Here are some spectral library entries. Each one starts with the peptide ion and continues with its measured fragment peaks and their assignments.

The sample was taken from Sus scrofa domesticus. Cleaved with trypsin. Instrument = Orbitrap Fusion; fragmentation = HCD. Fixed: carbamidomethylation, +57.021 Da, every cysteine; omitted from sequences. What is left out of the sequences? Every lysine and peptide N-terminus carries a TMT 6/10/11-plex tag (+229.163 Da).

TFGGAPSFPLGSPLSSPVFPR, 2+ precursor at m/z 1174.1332
110.071: 7
120.081: 10 "F immonium"
138.055: 11
169.133: 6
173.149: 8
173.490: 77
173.500: 17
175.119: 20 "y1"
175.156: 5
176.160: 8
183.149: 10
188.159: 9
212.139: 5
230.170: 100 "cleaved tag"
240.098: 5
248.180: 6
255.144: 19 "y2-NH3"
272.171: 28 "y2"
287.191: 13
303.223: 24 "a1"
314.150: 5
315.260: 9
331.218: 55 "b1"
343.254: 10
355.198: 7 "int(PLGS)"
359.211: 6
376.275: 19
402.213: 14 "y3-NH3"
403.230: 11
419.240: 9 "y3"
450.291: 13 "a2"
478.286: 24 "b2"
535.307: 20 "b3"
557.498: 5
564.333: 10 "a4"
585.383: 6
592.329: 76 "b4"
615.361: 21 "y5"
635.371: 69 "a5"
662.361: 5
663.366: 95 "b5"
663.428: 5
702.394: 6 "y6"
789.424: 7 "y7"
819.454: 12 "a7"
827.498: 6
829.440: 12 "b7-H2O"
843.944: 5
847.449: 28 "b7"
861.449: 7
914.521: 5
966.511: 45
976.506: 15 "b8-H2O"
994.518: 34 "b8"
999.560: 26 "y9"
1071.549: 7
1086.597: 10 "y10"
1143.614: 17 "y11"
1165.130: 9 "precursor-H2O 2+"
1204.653: 5 "b10"
1256.691: 6 "y12"
1353.751: 34 "y13"
1684.893: 7 "y16"
1685.900: 8 "y16 isotope"
Conf.: 99%

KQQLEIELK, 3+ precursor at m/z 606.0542
102.055: 23 "E immonium"
110.071: 38
120.081: 20
136.076: 15
159.091: 6
171.091: 10
173.149: 6
173.488: 16
173.498: 17
175.119: 23
176.159: 8
188.159: 13
197.128: 7
202.071: 20
215.139: 18
216.098: 6
226.082: 10
230.066: 33
230.170: 100 "cleaved tag"
243.133: 13
244.092: 11
248.180: 81
294.217: 7 "b1 2+"
301.207: 7
330.721: 15
343.150: 7
343.254: 9
344.250: 10
358.247: 11 "b2 2+"
365.238: 14
376.275: 55 "y1"
395.243: 7
408.278: 25
422.276: 31 "b3 2+"
430.761: 26
451.730: 7
464.821: 16
478.818: 16 "b4 2+"
489.359: 27 "y2"
495.282: 18
529.341: 17
543.339: 48 "b5 2+"
551.824: 26
599.881: 10 "b6 2+"
600.384: 20 "precursor-NH3 3+"
616.345: 21
618.402: 22 "y3"
664.402: 24 "b7 2+"
664.852: 11
673.366: 51
728.882: 13
729.379: 17
731.485: 20 "y4"
737.888: 41
794.431: 10
822.003: 6
822.505: 8
829.513: 22
830.015: 40
860.524: 18 "y5"
929.539: 6
973.612: 6 "y6"
989.552: 6
1085.664: 8 "b5"
Conf.: 99%

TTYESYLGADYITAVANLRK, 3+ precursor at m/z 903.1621
110.071: 7
120.080: 18
136.075: 33 "Y immonium"
159.091: 5
173.486: 7
173.495: 87
175.118: 15
185.092: 5
188.159: 6
199.072: 5
227.102: 7
230.170: 100 "cleaved tag"
248.180: 42
315.259: 14
331.217: 10 "b1"
333.187: 6
343.254: 24
345.196: 7
357.177: 7 "int(LGAD)"
376.275: 47 "y1"
388.238: 8
432.265: 6 "b2"
463.307: 6
473.328: 11
489.361: 11
490.320: 8
501.322: 19
513.359: 7
567.328: 6 "a3"
572.790: 6
595.330: 8 "b3"
614.407: 27
618.382: 5
671.393: 7
685.481: 7
689.422: 17 "y10 2+"
699.423: 6
701.403: 6
702.396: 7
704.356: 12
724.366: 8 "b4"
725.379: 6
781.450: 5
782.437: 7
810.966: 6 "y13 2+"
811.401: 16 "b5"
813.510: 5 "y5-NH3"
814.521: 11
830.541: 5 "y5"
888.821: 11
897.485: 6 "precursor-NH3 3+"
929.607: 5 "y6"
968.542: 5
974.464: 17 "b6"
1000.651: 8 "y7"
1046.553: 6
1058.611: 9
1059.623: 10
1084.668: 6 "y8-NH3"
1088.559: 5
1101.695: 11 "y8"
1102.689: 11 "y8 isotope"
1215.779: 5
1275.675: 7
Conf.: 99%

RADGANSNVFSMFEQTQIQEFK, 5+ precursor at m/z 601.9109
101.071: 8 "Q immonium"
102.055: 5 "E immonium"
104.053: 5 "M immonium"
110.071: 4
120.081: 84 "F immonium"
136.076: 4
173.492: 23
175.119: 6
191.085: 4 "int(SM-CO)"
195.076: 5
212.103: 10 "int(QT-H2O)"
219.079: 4 "int(SM)"
230.113: 10 "int(QT)"
230.170: 30 "cleaved tag"
231.113: 4
240.098: 7 "int(EQ-H2O)"
241.082: 4
242.149: 5 "int(QI)"
248.180: 11
249.123: 5 "int(FE-CO)"
251.121: 4
258.108: 8 "int(EQ)"
277.118: 8 "int(FE)"
286.671: 8 "b3 2+"
323.135: 7
341.145: 7
350.700: 4 "b5 2+"
376.275: 53 "y1"
381.721: 5 "y4-H2O 2+"
393.724: 5
405.176: 4 "int(FEQ)"
407.722: 18 "b6 2+"
437.240: 13
442.232: 9 "b7-H2O 2+"
451.238: 17 "b7 2+"
473.328: 4
485.751: 5
489.359: 6
494.262: 18
499.254: 10 "b8-H2O 2+"
499.751: 11 "b8-NH3 2+"
507.758: 5
508.259: 100 "b8 2+"
523.344: 37 "y2"
543.796: 17
557.793: 34 "b9 2+"
572.329: 8 "b3"
631.327: 12 "b10 2+"
634.375: 5 "y3-H2O"
652.386: 27 "y3"
664.350: 4
665.838: 22 "b11-H2O 2+"
671.392: 6
674.843: 17 "b11 2+"
701.367: 5
731.358: 5 "b12-H2O 2+"
740.362: 5 "b12 2+"
762.427: 4 "y4-H2O"
763.420: 12 "y4-NH3"
780.443: 20 "y4"
819.383: 5
893.527: 10 "y5"
901.469: 4 "b7"
1015.510: 15 "b8"
Conf.: 99%

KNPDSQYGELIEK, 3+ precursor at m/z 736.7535
110.071: 16
136.076: 11 "Y immonium"
155.081: 7
173.149: 8
173.488: 13
173.498: 17
175.119: 12
188.159: 8
230.170: 100 "cleaved tag"
248.181: 40
337.241: 8
351.239: 17 "b2 2+"
359.213: 10
376.276: 59 "y1"
421.287: 8
443.792: 17
447.313: 13
457.279: 96 "b4 2+"
486.797: 7
498.324: 17
500.795: 18 "b5 2+"
505.319: 50 "y2"
509.309: 12
512.322: 27
546.382: 14
550.827: 35
564.824: 46 "b6 2+"
584.289: 8
587.427: 11 "b1"
589.358: 13
593.858: 7
618.402: 36 "y3"
631.902: 10
632.357: 11
645.901: 9
646.356: 16 "b7 2+"
674.866: 32 "b8 2+"
680.411: 14
701.468: 12 "b2"
703.897: 36
704.399: 38
718.429: 29
725.391: 20
730.876: 8 "b9-NH3 2+"
731.082: 12 "precursor-NH3 3+"
731.487: 22 "y4"
739.388: 58 "b9 2+"
756.423: 7
795.930: 18 "b10 2+"
831.512: 9
831.981: 8
860.528: 8 "y5"
886.576: 11
913.549: 11 "b4"
917.549: 29 "y6"
990.535: 8
995.638: 9
1023.635: 17
1026.068: 19
1026.570: 29
1080.612: 16 "y7"
1128.641: 7 "b6"
1185.705: 7
1295.705: 9 "y9"
Conf.: 99%